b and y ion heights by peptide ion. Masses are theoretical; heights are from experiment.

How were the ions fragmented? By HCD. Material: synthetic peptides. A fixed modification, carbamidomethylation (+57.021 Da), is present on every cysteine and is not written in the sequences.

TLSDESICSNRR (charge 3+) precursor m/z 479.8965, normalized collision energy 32
175.119 10 y1
215.139 8 b2
346.666 1 y5^2
403.208 1 y6^2
446.725 10 y7^2
511.246 27 y8^2
532.295 1 y4
568.759 9 y9^2
612.275 100 y10^2
668.817 8 y11^2
746.357 2 b7

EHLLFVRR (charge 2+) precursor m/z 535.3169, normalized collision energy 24
175.119 31 y1
267.109 26 b2
331.220 3 y2
380.193 19 b3
402.266 6 y6^2
430.288 3 y3
470.796 100 y7^2
493.277 6 b4
577.357 11 y4
640.345 3 b5
690.441 16 y5
739.414 3 b6
803.525 14 y6
895.515 27 b7

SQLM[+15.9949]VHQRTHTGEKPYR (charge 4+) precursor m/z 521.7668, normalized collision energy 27
175.119 1 y1
216.098 27 b2
218.121 2 y3^2
282.169 1 y4^2
329.182 2 b3
425.725 2 y7^2
435.235 6 y3
458.241 4 y11^3
476.217 1 b4
503.927 7 y12^3
507.912 1 b13^3
536.950 5 y13^3
544.778 1 y9^2
550.611 3 b14^3
563.330 1 y4
585.962 20 y14^3
617.809 1 b10^2
622.828 1 y10^2
623.656 100 y15^3
637.316 1 b16^3
666.343 4 y16^3
686.858 1 y11^2
712.345 1 b6
749.394 1 y6
755.387 2 y12^2
804.921 3 y13^2
850.442 2 y7

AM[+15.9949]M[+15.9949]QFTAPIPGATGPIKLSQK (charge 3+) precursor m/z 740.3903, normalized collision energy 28
147.113 5 y1
219.080 1 b2
275.171 1 y2
362.203 4 y3
407.263 2 y7^2
435.774 4 y8^2
475.287 2 y4
486.298 4 y9^2
494.174 5 b4
521.816 3 y10^2
550.327 2 y11^2
598.854 100 y12^2
603.382 3 y5
641.242 5 b5
703.922 16 y14^2
739.440 11 y15^2
742.290 5 b6
789.964 15 y16^2
813.327 22 b7
813.519 6 y7
863.499 9 y17^2
870.541 9 y8
971.588 7 y9
1023.464 14 b9
1099.647 5 y11
1196.700 26 y12

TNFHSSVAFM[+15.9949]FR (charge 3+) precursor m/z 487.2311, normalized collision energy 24
175.119 4 y1
216.098 14 b2
235.115 2 y3^2
250.616 1 b4^2
294.132 1 b5^2
308.649 39 y4^2
322.187 22 y2
337.648 6 b6^2
344.168 39 y5^2
363.166 1 b3
387.182 9 b7^2
393.702 3 y6^2
422.701 10 b8^2
437.218 1 y7^2
469.223 56 y3
496.235 2 b9^2
500.225 4 b4
549.263 9 y9^2
569.753 1 b10^2
587.257 4 b5
616.291 100 y4
622.798 37 y10^2
674.289 20 b6
679.819 28 y11^2
687.328 88 y5
773.358 24 b7
786.397 5 y6
844.395 22 b8
873.429 3 y7
960.461 6 y8
991.463 2 b9
1097.520 1 y9

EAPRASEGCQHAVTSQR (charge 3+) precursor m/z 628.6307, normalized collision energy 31
175.119 12 y1
201.087 5 b2
303.178 2 y2
390.210 7 y3
399.714 33 y7^2
454.241 3 b4
479.706 2 b9^2
491.257 34 y4
572.270 15 y10^2
590.326 71 y5
612.265 53 b11^2
647.783 47 b12^2
661.363 100 y6
680.307 4 y12^2
697.318 17 b13^2
715.826 6 y13^2
741.353 13 b7
747.841 5 b14^2
791.357 2 b15^2
793.876 5 y14^2
798.422 39 y7
842.403 17 y15^2
926.480 4 y8
958.405 18 b9
1086.463 47 b10

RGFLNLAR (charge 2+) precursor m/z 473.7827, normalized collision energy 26
175.119 3 y1
214.130 1 b2
237.645 1 b4^2
246.156 1 y2
294.666 1 b5^2
351.208 1 b6^2
359.240 1 y3
361.198 1 b3
386.727 1 b7^2
474.282 100 b4
586.367 1 y5
588.325 1 b5
701.409 1 b6
733.436 1 y6
772.446 2 b7
790.457 1 y7

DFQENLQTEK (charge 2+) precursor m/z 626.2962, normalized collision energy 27
147.113 13 y1
263.103 41 b2
276.155 9 y2
366.698 1 y6^2
377.203 45 y3
391.161 23 b3
495.249 29 y8^2
505.262 33 y4
520.204 10 b4
568.783 8 y9^2
618.346 21 y5
634.247 4 b5
732.389 54 y6
747.331 11 b6
861.431 100 y7
875.389 1 b7
976.437 1 b8
989.490 60 y8

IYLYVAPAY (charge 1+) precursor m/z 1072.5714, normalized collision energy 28
182.081 1 y1
253.118 7 y2
277.155 59 b2
350.171 100 y3
390.239 59 b3
421.208 69 y4
520.277 3 y5
553.302 29 b4
652.370 22 b5
683.340 2 y6
723.408 24 b6
796.424 1 y7
820.460 2 b7
891.497 2 b8